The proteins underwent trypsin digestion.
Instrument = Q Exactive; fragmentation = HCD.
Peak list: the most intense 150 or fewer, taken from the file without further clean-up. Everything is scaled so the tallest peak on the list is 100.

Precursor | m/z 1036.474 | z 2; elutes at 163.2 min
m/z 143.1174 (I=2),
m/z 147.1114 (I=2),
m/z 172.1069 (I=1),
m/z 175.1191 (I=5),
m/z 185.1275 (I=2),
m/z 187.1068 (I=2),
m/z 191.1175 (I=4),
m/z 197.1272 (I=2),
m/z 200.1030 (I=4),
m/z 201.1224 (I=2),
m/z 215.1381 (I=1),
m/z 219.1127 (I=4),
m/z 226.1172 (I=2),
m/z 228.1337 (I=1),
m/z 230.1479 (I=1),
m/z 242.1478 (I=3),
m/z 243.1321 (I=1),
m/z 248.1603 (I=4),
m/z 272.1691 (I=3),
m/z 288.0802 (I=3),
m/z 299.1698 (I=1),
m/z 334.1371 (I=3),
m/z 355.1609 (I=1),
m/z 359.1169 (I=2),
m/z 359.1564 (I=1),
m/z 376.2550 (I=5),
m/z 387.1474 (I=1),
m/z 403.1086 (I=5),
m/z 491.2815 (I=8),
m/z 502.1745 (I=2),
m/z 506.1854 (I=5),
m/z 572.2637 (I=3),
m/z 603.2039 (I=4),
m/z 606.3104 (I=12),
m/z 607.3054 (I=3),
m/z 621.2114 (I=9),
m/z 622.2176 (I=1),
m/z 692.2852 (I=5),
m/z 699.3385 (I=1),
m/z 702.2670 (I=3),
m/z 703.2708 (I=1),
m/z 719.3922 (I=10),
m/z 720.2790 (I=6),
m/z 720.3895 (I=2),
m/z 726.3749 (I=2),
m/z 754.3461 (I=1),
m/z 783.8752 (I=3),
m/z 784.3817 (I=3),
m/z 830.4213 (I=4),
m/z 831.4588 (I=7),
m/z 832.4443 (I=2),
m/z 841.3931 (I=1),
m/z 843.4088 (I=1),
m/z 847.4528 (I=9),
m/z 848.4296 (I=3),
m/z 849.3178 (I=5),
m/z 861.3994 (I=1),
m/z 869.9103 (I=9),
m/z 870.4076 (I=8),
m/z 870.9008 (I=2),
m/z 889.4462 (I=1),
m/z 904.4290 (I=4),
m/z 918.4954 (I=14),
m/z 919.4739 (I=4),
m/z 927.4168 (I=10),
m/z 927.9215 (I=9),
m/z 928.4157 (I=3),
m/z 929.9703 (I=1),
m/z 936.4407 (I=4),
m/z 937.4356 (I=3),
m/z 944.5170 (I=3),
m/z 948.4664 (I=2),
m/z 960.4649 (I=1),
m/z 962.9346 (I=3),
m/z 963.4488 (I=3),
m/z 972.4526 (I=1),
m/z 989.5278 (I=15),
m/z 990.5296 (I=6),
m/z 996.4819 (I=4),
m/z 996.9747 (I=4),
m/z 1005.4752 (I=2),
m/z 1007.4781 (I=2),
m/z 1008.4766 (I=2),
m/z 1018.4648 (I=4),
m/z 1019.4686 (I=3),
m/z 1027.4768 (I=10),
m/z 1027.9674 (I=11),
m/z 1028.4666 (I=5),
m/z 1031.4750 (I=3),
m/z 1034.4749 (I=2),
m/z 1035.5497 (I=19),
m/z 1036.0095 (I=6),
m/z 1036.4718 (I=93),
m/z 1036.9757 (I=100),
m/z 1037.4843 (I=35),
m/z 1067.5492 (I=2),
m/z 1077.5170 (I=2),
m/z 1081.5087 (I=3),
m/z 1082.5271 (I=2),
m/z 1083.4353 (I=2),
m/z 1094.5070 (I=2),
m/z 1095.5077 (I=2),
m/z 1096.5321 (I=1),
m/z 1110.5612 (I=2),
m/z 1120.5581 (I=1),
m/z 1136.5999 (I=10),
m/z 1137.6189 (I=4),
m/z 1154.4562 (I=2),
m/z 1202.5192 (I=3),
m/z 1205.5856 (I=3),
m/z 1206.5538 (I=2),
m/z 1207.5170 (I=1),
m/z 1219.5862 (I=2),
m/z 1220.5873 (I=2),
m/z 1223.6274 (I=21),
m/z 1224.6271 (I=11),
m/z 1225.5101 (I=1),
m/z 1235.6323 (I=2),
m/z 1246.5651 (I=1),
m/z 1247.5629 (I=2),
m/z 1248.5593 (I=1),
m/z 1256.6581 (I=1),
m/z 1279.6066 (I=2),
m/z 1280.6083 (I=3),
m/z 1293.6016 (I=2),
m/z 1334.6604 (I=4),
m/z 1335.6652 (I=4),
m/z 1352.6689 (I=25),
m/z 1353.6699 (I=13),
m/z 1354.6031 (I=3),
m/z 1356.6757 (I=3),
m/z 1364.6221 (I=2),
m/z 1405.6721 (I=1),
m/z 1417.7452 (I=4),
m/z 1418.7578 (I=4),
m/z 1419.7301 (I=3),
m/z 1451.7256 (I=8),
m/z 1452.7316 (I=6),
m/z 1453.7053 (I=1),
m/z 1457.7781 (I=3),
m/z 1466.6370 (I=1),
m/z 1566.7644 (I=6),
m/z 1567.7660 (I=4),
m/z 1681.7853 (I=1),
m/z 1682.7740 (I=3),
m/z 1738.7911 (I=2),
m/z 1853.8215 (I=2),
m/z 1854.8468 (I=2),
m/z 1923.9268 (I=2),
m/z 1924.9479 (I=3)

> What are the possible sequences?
{"FADGDDVESFAAQIDDKTK": "99%"}

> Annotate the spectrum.
147.1114,y1 +K
248.1603,y2 +T
376.2550,y3 +K
491.2815,y4 +D
606.3104,y5 +D
719.3922,y6 +I
847.4528,y7 +Q
918.4954,y8 +A
989.5278,y9 +A
1136.5999,y10 +F
1223.6274,y11 +S
1352.6689,y12 +E
1451.7256,y13 +V
726.3749,y13++
1566.7644,y14 +D
783.8752,y14++
1681.7853,y15 +D
841.3931,y15++
1738.7911,y16 +G
869.9103,y16++
1853.8215,y17 +D
927.4168,y17++
962.9346,y18++ +A
219.1127,b2 +FA
334.1371,b3 +D
506.1854,b5 +GD
621.2114,b6 +D
720.2790,b7 +V
849.3178,b8 +E
1083.4353,b10 +SF
1154.4562,b11 +A
1225.5101,b12 +A
1466.6370,b14 +QI
230.1479,y2-H2O
830.4213,y7-NH3
1334.6604,y12-H2O
1335.6652,y12-NH3
861.3994,y16-NH3++
603.2039,b6-H2O
702.2670,b7-H2O
191.1175,a2
692.2852,a7
1027.4768,precursor-H2O++
1036.4718,precursor++
172.1069,internal AQ-CO
200.1030,internal AQ
242.1478,internal QI
288.0802,internal DGD
359.1169,internal ADGD
359.1564,internal DDK
387.1474,internal GDDV
403.1086,internal DGDD
622.2176,b6 iso1
703.2708,b7-H2O iso1
720.3895,y6 iso1
784.3817,y14++ iso1
870.4076,y16++ iso1
927.9215,y17++ iso1
928.4157,y17++ iso2
990.5296,y9 iso1
1036.9757,precursor++ iso1
1037.4843,precursor++ iso2
1224.6271,y11 iso1
1353.6699,y12 iso1
1452.7316,y13 iso1
1567.7660,y14 iso1

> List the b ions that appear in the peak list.
b2, b3, b5, b6, b7, b8, b10, b11, b12 and b14.

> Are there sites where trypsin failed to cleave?
Yes, 1: after K17.

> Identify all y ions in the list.
y1, y2, y3, y4, y5, y6, y7, y8, y9, y10, y11, y12, y13, y14, y15, y16, y17 and y18.

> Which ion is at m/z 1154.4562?
The ion at m/z 1154.4562 is b11, corresponding to the first 11 residues (FADGDDVESFA), charge 1+.